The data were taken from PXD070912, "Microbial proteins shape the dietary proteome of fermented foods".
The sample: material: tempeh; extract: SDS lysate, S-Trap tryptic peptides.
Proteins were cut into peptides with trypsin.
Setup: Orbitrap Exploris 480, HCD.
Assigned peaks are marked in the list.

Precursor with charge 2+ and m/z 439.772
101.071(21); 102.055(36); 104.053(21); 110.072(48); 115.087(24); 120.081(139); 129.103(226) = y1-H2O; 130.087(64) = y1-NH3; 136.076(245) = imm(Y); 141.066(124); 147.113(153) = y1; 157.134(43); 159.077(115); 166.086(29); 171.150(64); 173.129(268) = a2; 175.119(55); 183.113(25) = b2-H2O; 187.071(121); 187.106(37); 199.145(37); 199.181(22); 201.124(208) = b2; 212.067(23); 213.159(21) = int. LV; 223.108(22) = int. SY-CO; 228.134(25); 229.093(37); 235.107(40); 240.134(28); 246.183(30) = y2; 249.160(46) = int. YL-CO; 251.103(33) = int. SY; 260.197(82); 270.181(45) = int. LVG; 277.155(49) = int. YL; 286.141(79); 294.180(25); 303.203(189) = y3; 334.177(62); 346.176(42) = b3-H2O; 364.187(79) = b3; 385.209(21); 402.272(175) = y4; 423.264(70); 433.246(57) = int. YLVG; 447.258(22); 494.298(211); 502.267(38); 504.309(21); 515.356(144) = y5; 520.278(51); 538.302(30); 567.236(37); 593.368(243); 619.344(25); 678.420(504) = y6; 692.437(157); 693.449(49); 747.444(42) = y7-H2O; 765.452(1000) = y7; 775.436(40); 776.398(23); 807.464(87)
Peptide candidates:
1. ISYLVGVK | 99%
Modifications: none | Molecular formula: C42H71N9O11 | Matched intensity: 60% | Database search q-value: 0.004 | Precursor neutral mass: 877.529 Da